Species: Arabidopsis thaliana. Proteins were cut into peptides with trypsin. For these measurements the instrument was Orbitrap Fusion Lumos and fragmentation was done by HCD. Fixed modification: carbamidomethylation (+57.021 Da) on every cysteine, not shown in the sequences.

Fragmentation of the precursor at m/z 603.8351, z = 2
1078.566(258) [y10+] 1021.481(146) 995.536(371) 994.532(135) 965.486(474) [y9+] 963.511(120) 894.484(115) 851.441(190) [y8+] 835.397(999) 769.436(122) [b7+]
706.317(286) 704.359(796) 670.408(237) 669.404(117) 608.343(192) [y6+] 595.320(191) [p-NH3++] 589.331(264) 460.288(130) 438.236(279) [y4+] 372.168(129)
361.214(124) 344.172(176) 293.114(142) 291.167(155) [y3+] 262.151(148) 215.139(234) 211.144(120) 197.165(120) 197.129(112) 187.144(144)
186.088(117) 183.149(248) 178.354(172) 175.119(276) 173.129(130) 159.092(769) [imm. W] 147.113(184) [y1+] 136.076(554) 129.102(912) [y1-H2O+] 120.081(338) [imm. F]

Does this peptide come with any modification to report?
Modifications to report: none.

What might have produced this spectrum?
KLNGWGIFGSK (prob. 0.99)
Probably co-isolated: GGAWMDEVVSR, charge 2, m/z 603.78; its peaks: y1+ (175.12); b3+ (186.09); y2+ (262.15); b4+ (372.17); y4+ (460.29); y5+ (589.33); y6+ (704.36); y7+ (835.40); y8+ (1021.48)